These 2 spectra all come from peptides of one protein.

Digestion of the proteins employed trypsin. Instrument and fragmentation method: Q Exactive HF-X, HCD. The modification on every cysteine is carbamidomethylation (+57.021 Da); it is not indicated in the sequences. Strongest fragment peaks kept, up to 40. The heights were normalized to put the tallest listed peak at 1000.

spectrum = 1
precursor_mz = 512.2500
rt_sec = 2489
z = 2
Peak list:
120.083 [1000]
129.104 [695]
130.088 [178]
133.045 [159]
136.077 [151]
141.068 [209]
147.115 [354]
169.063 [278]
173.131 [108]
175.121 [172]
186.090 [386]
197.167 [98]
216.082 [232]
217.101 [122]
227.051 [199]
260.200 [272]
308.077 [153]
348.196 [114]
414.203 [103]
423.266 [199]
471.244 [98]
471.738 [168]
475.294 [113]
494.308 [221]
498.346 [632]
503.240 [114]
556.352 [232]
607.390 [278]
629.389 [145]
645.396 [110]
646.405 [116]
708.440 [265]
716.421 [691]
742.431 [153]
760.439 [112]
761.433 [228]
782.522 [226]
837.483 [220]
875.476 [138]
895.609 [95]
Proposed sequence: CM[Oxidation]SMPLIR
Estimated probability: 0.99
Fragment matches:
* 175.121 = y1
* 498.346 = y4
* 629.389 = y5
* 716.421 = y6
* 308.077 = b2
* 133.045 = a1
* 503.240 = parent-H2O++
Another precursor seems to contribute: ANETLAYLK (2+, m/z 511.79): y1 147.115, b2 186.090, y2 260.200, y3 423.266, y5 607.390, y6 708.440, y7 837.483

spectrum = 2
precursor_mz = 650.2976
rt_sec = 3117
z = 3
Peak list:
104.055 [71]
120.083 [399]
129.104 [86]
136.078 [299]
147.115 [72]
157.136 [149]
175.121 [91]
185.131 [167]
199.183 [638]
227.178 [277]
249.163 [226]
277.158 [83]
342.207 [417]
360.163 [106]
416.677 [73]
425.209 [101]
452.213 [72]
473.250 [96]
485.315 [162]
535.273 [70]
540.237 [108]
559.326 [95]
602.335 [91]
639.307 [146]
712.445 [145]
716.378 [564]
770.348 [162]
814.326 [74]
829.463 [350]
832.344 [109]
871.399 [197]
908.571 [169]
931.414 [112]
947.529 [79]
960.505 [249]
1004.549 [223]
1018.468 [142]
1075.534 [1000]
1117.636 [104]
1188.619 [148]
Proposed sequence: AM[Oxidation]M[Oxidation]HLDTVFTMVDYDK
Estimated probability: 0.99
Fragment matches:
* 147.115 = y1
* 425.209 = y3
* 540.237 = y4
* 639.307 = y5
* 770.348 = y6
* 871.399 = y7
* 1018.468 = y8
* 832.344 = b7
* 416.677 = b7++
* 931.414 = b8
* 129.104 = y1-H2O
* 814.326 = b7-H2O
* 104.055 = imm. M
* 120.083 = imm. F
* 136.078 = imm. Y

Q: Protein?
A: Arginine deiminase (arcA, A0AAW9JM70, Carnobacterium maltaromaticum).

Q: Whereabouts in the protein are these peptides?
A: AMMHLDTVFTMVDYDK (267-282), CMSMPLIR (400-407).

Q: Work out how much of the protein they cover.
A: The protein has 412 residues and they cover 24 of them (6%).